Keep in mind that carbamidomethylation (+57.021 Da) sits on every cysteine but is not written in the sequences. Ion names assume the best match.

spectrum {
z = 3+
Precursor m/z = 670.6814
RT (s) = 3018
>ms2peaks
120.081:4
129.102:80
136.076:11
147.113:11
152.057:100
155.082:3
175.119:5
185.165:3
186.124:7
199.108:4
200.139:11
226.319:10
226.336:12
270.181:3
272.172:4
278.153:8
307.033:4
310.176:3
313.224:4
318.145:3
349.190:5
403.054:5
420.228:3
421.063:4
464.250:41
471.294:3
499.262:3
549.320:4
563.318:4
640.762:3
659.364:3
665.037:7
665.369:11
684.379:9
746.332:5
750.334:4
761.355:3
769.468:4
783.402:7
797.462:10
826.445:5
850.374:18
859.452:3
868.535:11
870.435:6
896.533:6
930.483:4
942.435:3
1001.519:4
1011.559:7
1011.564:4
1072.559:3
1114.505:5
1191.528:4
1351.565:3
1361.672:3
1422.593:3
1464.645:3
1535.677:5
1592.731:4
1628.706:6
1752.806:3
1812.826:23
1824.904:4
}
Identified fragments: y(1) +K (147.113) | y(2) +Y (310.176) | y(4) +PG (464.250) | y(5) +V (563.318) | y(7) +GY (783.402) | y(8) +S (870.435) | y(10) +DE (1114.505) | y(17) (1824.904) | b(2) +GK (186.124) | b(7) (684.379) | b(8) +L (797.462) | b(9) +V (896.533) | b(10) +D (1011.559) | y(1)-H2O (129.102) | b(3)-H2O++ (120.081) | a(8) (769.468) | a(9) (868.535) | internal PGY (318.145) | Imm-Y (136.076)
Interpretation: GKAGRVDLVDESGYVPGYK
Confidence in the match: confident, 99%
Chemical formula: C89H140N24O29 | Mass error: +0.3 ppm | Species: Rattus norvegicus | Observed mass: 2009.022 Da | Stretches of unproven order: G1-K2, A3-D7, G13-Y14, P16-G17
Further peaks fit a co-eluting peptide: AKLAEQAERYDDMAAAMK [z=3] - b(2) (200.139) | y(2) (278.153) | b(3) (313.224) | y(3) (349.190) | y(4) (420.228) | b(14) (1592.731) | y(14) (1628.706) | y(16) (1812.826)

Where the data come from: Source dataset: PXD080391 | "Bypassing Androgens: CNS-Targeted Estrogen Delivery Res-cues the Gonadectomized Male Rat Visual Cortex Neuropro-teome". Species sampled: Rattus norvegicus. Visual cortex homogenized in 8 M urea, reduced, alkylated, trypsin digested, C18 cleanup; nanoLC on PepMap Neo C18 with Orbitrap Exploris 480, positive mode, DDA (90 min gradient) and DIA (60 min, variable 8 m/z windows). Sample details: strain: Brown Norway; material: visual cortex. Digestion enzyme: trypsin. The instrument was Orbitrap Exploris 480.